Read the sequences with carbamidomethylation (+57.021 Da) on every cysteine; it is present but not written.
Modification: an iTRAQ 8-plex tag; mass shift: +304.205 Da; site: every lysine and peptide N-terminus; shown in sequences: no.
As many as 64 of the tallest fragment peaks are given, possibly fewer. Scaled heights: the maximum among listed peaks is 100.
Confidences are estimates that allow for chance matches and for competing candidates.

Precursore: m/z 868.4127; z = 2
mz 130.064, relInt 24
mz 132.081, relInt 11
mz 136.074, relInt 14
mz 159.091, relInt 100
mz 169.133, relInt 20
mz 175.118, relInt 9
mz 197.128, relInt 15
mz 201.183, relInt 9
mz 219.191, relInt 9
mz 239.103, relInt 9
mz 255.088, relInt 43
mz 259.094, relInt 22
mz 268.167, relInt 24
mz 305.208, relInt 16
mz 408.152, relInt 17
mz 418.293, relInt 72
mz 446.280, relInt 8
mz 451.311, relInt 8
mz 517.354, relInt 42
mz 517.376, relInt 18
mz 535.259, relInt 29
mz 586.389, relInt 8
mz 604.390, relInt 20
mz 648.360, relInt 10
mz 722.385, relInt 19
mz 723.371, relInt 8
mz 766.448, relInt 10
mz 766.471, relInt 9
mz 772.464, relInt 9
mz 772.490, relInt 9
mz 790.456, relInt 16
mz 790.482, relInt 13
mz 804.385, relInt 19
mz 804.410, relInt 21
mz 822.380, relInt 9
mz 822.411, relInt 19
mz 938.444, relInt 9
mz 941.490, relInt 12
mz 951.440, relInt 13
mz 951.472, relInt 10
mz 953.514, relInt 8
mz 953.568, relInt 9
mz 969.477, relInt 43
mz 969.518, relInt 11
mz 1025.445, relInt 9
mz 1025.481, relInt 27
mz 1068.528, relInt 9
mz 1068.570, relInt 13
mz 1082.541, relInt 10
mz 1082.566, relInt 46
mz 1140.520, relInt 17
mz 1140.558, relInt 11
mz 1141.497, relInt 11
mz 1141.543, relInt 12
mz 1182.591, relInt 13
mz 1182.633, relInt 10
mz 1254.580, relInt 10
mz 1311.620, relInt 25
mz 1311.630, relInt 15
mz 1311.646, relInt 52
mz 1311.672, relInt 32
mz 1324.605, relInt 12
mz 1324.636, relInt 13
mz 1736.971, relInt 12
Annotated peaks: 239.10 [y2], 418.29 [b1], 604.39 [b3], 790.48 [b4], 1068.57 [b6], 1182.59 [b7], 1311.65 [b8], 586.39 [b3-18], 772.46 [b4-18], 136.07 [imm Y], 159.09 [imm W]
Sequences that fit:
#1 LVSWYDNEWGY, about even
#2 IVSWYDNEWGY, about even
The sequence fits with Ile and with Leu.

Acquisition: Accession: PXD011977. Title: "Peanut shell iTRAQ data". In terms of species, the sample is from Arachis hypogaea. Conditions of this sample: run type: fraction series; material: shell; extract: high-pH reversed-phase peptide fraction; itraq channels: mixed treatment conditions. Protein cleavage by trypsin. Acquisition instrument: TripleTOF 5600.